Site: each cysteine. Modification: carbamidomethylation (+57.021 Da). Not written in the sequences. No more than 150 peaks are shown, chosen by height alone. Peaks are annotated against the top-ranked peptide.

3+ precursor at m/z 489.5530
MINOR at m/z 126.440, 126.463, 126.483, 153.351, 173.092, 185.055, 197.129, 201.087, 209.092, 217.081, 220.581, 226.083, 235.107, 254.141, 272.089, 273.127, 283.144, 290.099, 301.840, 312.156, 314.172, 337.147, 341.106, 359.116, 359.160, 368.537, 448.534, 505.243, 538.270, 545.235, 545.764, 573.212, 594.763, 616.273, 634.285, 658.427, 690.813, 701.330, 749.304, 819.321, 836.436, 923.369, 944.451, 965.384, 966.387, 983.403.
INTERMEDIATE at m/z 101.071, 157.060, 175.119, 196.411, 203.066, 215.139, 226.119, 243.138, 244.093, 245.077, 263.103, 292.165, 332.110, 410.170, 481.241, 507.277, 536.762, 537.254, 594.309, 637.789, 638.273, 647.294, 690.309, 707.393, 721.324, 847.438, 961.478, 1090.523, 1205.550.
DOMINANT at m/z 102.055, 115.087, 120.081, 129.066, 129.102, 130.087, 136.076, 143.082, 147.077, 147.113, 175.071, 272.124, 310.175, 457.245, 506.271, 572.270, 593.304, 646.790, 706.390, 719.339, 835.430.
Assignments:
imm. E 102.055
imm. F 120.081
y1-H2O 129.102
y1-NH3 130.087
imm. Y 136.076
a2 147.077
y1 147.113
b2-H2O 157.060
b2 175.071
int(SD-H2O) 185.055
int(SD) 203.066
int(DE-CO) 217.081
int(FD-CO) 235.107
b3-H2O 244.093
int(DE) 245.077
int(FD) 263.103
int(SSD-H2O) 272.089
int(SSD) 290.099
y2-H2O 292.165
y2 310.175
int(SDE) 332.110
b4-H2O 359.116
int(FDF) 410.170
y3 457.245
y7^2+ 481.241
int(NKFD) 505.243
y8-H2O^2+ 536.762
y8-NH3^2+ 537.254
int(KFDF) 538.270
y8^2+ 545.764
y4 572.270
y9-NH3^2+ 594.763
y10-H2O^2+ 637.789
y10-NH3^2+ 638.273
y10^2+ 646.790
y10^2+ isotope 647.294
y11^2+ 690.309
y11^2+ isotope 690.813
y5-H2O 701.330
y5 719.339
y6 847.438
y7-NH3 944.451
y7 961.478
y8 1090.523
y9 1205.550
Rank 1: SSSDENKFDFYK
Estimated confidence: confident, 99%
Calculated monoisotopic mass: 1465.6361 Da
Explained intensity: 64%
Bond coverage: 11 of 11
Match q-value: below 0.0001
Observed mass: 1465.637 Da
Residues the ladder does not order: none
Further peaks fit a co-eluting peptide: AAELSPSFR (2+, m/z 489.26): b2 143.082, y1 175.119, b3 272.124, y4 506.271, y5 593.304, y6 706.390, y7 835.430

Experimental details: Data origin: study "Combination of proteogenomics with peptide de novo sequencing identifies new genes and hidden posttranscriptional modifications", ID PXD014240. This sample is of Sordaria macrospora origin. Experimental condition: strain: R19027 (wild type); genotype: wild type; genome: PRJNA391581; material: mycelium; time: 7 days; medium: BMM liquid medium; method: trypsin digestion, pH 8. Digestion protease: trypsin.